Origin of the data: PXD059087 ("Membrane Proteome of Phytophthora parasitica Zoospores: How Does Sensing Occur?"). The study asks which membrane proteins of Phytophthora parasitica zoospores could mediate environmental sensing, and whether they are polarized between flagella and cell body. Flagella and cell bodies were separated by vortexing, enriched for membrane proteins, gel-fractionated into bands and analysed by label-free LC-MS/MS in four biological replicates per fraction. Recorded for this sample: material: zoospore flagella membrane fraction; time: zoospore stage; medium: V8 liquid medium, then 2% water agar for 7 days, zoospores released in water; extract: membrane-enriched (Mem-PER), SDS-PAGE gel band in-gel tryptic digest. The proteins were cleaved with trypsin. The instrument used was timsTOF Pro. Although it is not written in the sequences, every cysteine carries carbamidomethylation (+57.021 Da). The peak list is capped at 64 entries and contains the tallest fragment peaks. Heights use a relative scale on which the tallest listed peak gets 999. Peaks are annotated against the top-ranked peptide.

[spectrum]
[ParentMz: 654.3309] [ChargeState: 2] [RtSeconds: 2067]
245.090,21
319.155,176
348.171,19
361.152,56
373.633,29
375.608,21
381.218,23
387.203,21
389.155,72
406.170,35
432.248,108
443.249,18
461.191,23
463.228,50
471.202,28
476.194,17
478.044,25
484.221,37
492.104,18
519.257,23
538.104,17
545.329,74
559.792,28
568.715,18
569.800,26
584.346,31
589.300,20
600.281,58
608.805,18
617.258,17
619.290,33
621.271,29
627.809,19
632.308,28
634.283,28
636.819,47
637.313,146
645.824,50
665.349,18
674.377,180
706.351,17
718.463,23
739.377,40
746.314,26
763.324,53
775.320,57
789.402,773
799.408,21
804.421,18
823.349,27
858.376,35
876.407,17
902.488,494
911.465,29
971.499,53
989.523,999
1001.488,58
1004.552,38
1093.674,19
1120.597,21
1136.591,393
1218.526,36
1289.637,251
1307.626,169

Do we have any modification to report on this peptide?
No modifications to list.

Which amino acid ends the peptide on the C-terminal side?
Lysine (K)

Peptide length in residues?
12 amino acid residues.

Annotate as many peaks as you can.
319.155 = y3 +GDK; 432.248 = y4 +L; 545.329 = y5 +I; 674.377 = y6 +E; 789.402 = y7 +D; 902.488 = y8 +L; 989.523 = y9 +S; 1136.591 = y10 +F; 406.170 = b4; 519.257 = b5 +L; 634.283 = b6 +D; 763.324 = b7 +E; 876.407 = b8 +I; 559.792 = y10-H2O++; 617.258 = b6-NH3; 746.314 = b7-NH3; 971.499 = b9-H2O; 645.824 = p-NH3++

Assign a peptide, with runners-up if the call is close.
GNFSLDEILGDK, probability 0.99

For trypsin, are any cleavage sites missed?
Missed cleavages: none.

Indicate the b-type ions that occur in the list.
b4, b5, b6, b7 and b8.